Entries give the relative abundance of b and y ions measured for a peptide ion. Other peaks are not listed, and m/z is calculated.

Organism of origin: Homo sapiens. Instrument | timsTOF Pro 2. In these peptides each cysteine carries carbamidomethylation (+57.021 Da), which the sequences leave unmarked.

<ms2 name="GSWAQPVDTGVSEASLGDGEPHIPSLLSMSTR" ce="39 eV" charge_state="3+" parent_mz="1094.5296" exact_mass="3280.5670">
<mz_values>402.177 530.236 627.289 841.384 1376.677</mz_values>
<intensity_values>59 88 100 24 27</intensity_values>
<label>"b4" "b5" "b6" "b8" "y27^2"</label>
</ms2>

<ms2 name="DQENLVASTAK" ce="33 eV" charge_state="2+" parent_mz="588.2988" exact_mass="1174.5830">
<mz_values>244.093 319.198 373.135 406.230 477.267 487.178 576.335 600.262 689.419 699.331 803.462 932.505</mz_values>
<intensity_values>41 27 28 37 100 47 42 6 35 6 31 31</intensity_values>
<label>"b2" "y3" "b3" "y4" "y5" "b4" "y6" "b5" "y7" "b6" "y8" "y9"</label>
</ms2>

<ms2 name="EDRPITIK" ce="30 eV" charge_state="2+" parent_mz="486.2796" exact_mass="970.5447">
<mz_values>260.197 361.245 401.178 498.231 571.381 611.315 712.362 825.446</mz_values>
<intensity_values>30 46 50 32 20 100 79 84</intensity_values>
<label>"y2" "y3" "b3" "b4" "y5" "b5" "b6" "b7"</label>
</ms2>

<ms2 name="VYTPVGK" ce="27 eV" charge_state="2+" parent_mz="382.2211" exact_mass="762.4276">
<mz_values>204.134 263.139 303.203 364.187 400.255 461.239 501.303 617.329 664.366</mz_values>
<intensity_values>36 14 14 25 100 28 59 26 48</intensity_values>
<label>"y2" "b2" "y3" "b3" "y4" "b4" "y5" "b6" "y6"</label>
</ms2>

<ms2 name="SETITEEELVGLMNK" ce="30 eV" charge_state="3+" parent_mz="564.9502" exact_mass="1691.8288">
<mz_values>318.130 331.189 392.196 431.214 505.280 532.261 562.302 661.370 774.454 790.346 903.497 919.389</mz_values>
<intensity_values>67 96 84 51 51 69 100 95 53 24 20 98</intensity_values>
<label>"b3" "y6^2" "y3" "b4" "y4" "b5" "y5" "y6" "y7" "b7" "y8" "b8"</label>
</ms2>

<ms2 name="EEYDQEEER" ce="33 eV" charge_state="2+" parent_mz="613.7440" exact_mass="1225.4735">
<mz_values>259.092 304.162 422.156 433.204 562.247 690.305 805.332 968.396 1097.438</mz_values>
<intensity_values>46 42 30 58 100 78 29 18 23</intensity_values>
<label>"b2" "y2" "b3" "y3" "y4" "y5" "y6" "y7" "y8"</label>
</ms2>

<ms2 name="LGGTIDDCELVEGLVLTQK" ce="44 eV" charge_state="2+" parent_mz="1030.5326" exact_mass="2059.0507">
<mz_values>228.134 275.171 329.182 376.219 442.266 489.303 557.293 588.372 672.320 701.456 758.477 832.351 887.520 961.393 986.588 1074.477 1099.672 1173.546 1228.715 1302.588 1472.694 1618.799</mz_values>
<intensity_values>20 13 38 69 46 100 39 32 34 30 73 12 75 21 53 4 29 26 20 11 11 4</intensity_values>
<label>"b3" "y2" "b4" "y3" "b5" "y4" "b6" "y5" "b7" "y6" "y7" "b8" "y8" "b9" "y9" "b10" "y10" "b11" "y11" "b12" "b14" "y14"</label>
</ms2>